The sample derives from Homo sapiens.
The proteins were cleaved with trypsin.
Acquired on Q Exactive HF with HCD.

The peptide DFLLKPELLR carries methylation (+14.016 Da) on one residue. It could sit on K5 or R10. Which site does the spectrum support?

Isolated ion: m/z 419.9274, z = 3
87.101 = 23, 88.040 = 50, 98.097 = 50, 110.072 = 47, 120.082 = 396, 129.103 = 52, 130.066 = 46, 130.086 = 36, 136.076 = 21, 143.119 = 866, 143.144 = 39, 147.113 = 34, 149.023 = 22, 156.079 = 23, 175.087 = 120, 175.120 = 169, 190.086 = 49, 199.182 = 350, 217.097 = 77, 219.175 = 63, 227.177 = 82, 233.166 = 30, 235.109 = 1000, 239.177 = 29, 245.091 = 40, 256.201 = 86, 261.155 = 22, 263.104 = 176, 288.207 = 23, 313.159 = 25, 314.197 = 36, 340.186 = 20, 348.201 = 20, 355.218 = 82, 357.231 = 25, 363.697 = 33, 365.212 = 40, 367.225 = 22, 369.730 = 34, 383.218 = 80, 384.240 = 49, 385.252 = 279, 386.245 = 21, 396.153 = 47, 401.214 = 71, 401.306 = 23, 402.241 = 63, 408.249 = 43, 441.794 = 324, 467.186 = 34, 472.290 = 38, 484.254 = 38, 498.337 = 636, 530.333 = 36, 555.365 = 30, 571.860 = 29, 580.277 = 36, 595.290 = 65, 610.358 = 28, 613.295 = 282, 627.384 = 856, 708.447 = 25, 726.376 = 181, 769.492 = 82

The modification is assigned to K5: DFLLK(+14.02)PELLR. K5, not R10, is consistent with y1 at 175.120, y5++ at 314.197 and y5 at 627.384.

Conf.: very likely, 90%
Identified fragments: {"a2": 235.109, "y5": 627.384, "y8++": 498.337, "immonium F": 120.082, "int LL-CO": 199.182, "y7++": 441.794, "y6++": 385.252, "b2": 263.104, "y1": 175.120, "int LK(+14.02)": 256.201, "int LL": 227.177, "y6": 769.492, "a1": 88.040, "b2-H2O": 245.091, "y5++": 314.197, "y4": 530.333, "y5-NH3": 610.358, "y2": 288.207, "int PEL": 340.186}